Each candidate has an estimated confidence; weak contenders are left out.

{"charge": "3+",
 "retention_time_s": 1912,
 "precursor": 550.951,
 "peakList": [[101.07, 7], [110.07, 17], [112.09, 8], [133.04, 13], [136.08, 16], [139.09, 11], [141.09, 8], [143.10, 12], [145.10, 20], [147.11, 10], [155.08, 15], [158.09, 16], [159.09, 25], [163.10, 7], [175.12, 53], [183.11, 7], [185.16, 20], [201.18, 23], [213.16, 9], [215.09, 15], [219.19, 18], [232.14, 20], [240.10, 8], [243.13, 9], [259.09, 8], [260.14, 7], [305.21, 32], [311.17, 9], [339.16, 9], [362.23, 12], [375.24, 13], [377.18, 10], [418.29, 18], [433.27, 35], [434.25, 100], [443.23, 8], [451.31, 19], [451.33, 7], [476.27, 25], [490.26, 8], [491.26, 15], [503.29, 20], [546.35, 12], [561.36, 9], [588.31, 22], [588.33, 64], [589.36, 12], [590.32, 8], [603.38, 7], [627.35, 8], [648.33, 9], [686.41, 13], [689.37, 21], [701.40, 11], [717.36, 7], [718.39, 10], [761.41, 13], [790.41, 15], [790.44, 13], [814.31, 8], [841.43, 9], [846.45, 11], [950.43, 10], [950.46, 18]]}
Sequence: (itraq8)-EPGIC(cam)TWQSLR
Assignment confidence: almost certain, 99%
Also possible: none found
Modifications: an iTRAQ 8-plex tag on the N-terminus and carbamidomethylation on C5
Bonds covered: 8 of 10
Source protein: Metalloproteinase inhibitor 1 (TIMP1, A0ABI7W0N2)
Position in protein: 291-301
Neutral mass: 1649.831 Da
Residues the ladder does not order: P2-G3, S9-L10
Fragment matches: y1 at 175.12, y3 at 375.24, y4 at 503.29, y5 at 689.37, y6 at 790.41, y7 at 950.46, b1 at 434.25, b3 at 588.33, y1-NH3 at 158.09, Imm-Q at 101.07, Imm-R-NH3 at 112.09, Imm-C(cam) at 133.04, Imm-W at 159.09, cleaved tag at 305.21

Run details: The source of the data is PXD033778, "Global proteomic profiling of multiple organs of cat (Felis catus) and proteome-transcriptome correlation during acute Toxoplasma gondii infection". Organism: Felis catus. Experimental condition: time: 7 days post-infection. Proteolytic enzyme: trypsin. Spectrometer: TripleTOF 5600.